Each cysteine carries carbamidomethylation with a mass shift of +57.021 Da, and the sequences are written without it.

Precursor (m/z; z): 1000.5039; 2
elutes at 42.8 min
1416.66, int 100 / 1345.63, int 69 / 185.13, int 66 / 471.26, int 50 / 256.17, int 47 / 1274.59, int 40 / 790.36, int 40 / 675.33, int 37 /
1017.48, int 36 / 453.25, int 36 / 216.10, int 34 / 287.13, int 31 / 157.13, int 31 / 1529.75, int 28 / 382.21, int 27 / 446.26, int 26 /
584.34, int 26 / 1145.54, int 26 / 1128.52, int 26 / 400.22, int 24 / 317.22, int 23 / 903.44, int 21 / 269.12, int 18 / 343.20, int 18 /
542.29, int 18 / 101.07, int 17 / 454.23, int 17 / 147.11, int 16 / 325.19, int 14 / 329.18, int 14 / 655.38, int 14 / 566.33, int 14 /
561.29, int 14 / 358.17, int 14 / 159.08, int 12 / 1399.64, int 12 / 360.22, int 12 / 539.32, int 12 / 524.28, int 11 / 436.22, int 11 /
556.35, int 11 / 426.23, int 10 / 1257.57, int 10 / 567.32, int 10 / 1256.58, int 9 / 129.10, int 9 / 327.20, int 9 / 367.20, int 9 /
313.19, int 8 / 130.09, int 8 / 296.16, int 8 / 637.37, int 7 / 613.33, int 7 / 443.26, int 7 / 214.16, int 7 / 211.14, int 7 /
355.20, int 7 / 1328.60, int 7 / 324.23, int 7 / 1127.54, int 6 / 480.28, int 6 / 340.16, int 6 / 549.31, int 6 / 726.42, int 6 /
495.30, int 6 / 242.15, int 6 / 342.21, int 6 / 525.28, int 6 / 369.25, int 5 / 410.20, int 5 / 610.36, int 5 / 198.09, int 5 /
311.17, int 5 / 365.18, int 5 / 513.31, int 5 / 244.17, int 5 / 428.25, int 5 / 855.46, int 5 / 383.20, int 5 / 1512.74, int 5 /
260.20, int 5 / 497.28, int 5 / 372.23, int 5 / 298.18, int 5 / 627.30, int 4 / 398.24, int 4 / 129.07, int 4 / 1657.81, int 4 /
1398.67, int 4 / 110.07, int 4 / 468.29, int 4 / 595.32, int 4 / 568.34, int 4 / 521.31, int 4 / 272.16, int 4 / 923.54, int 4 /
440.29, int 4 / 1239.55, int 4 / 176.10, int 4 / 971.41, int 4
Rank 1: ALASQIAAEQNLDNDEGLK
Assignment confidence: secure
Modified residues: none
Precursor mass error: +3.7 ppm
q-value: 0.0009
Neutral mass: 1998.993 Da
Peak labels:
101.07: Imm-Q
129.10: y1-H2O
130.09: y1-NH3
147.11: y1
157.13: a2
159.08: internal-AS
185.13: b2
198.09: internal-SQ-H2O
214.16: internal-QI-CO
216.10: internal-SQ
242.15: internal-QI
256.17: b3
260.20: y2
269.12: internal-ASQ-H2O
272.16: internal-LAS
287.13: internal-ASQ
311.17: internal-SQI-H2O
313.19: internal-QIA
317.22: y3
325.19: b4-H2O
329.18: internal-SQI
343.20: b4
400.22: internal-LASQ
428.25: y4-H2O
443.26: a5
446.26: y4
453.25: b5-H2O
454.23: b5-NH3
471.26: b5
556.35: a6
561.29: y5
566.33: b6-H2O
584.34: b6
637.37: b7-H2O
655.38: b7
675.33: y6
726.42: b8
790.36: y7
855.46: b9
903.44: y8
1017.48: y9
1127.54: y10-H2O
1128.52: y10-NH3
1145.54: y10
1256.58: y11-H2O
1257.57: y11-NH3
1274.59: y11
1328.60: y12-NH3
1345.63: y12
1399.64: y13-NH3
1416.66: y13
1529.75: y14
1657.81: y15

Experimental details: Organisms in this study: Homo sapiens and Mus musculus. Conditions of this sample: strain: AsPC-1 (pancreatic cancer cell line); material: exosomes from cell culture supernatant; extract: sequential ultracentrifugation, tryptic digest. Proteins were subjected to digestion with trypsin. Fragmentation: HCD.